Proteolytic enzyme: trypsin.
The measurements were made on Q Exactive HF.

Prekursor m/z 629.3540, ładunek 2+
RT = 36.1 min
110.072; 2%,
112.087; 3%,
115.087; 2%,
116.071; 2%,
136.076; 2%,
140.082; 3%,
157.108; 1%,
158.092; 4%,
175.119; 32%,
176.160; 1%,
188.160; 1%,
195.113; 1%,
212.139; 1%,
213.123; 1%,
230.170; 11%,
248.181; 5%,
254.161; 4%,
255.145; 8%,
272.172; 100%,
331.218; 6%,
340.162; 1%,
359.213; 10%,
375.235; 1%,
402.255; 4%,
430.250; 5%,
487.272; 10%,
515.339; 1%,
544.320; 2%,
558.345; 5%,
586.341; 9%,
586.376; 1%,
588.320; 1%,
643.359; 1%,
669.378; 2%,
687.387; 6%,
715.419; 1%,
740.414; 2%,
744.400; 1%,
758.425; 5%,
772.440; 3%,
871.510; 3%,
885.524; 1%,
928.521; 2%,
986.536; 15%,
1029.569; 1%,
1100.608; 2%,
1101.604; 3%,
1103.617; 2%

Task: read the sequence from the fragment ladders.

Neutral precursor mass: 1256.693 Da, from m/z 629.3540 at charge 2+.

Beginning at a proton (1.007), read the b ions from the N-terminus:
b1 359.213: +358.206 = E with the terminal +229.16
b2 430.250: +71.037 = A
b3 487.272: +57.022 = G
b4 586.341: +99.069 = V
b5 687.387: +101.046 = T
b6 758.425: +71.038 = A
b7 871.510: +113.085 = L/I
b8 986.536: +115.026 = D
Subtract the last b ion from the whole peptide (MH+, less water): 253.15 = tentatively P + R, order unknown

Sequence with mass gaps: [TMT6plex]-EAGVTALD[253.15 Da]. Mass does not tell L from I, so L stands for either.

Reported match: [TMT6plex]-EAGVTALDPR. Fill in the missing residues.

253.15 Da is PR, whose residues add up to 253.154.
Peptide mass: 1256.693 Da (calculated).

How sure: 0.99
Annotation:
* 175.119 = y1+ +R
* 272.172 = y2+ +P
* 359.213 = b1+ +[TMT6plex]-E
* 430.250 = b2+ +A
* 487.272 = b3+ +G
* 586.341 = b4+ +V
* 687.387 = b5+ +T
* 758.425 = b6+ +A
* 871.510 = b7+ +L
* 986.536 = b8+ +D
* 157.108 = y1-H2O+
* 158.092 = y1-NH3+
* 254.161 = y2-H2O+
* 255.145 = y2-NH3+
* 669.378 = b5-H2O+
* 740.414 = b6-H2O+
* 331.218 = a1+
* 402.255 = a2+
* 558.345 = a4+
* 112.087 = imm. R-NH3
* 230.170 = intact tag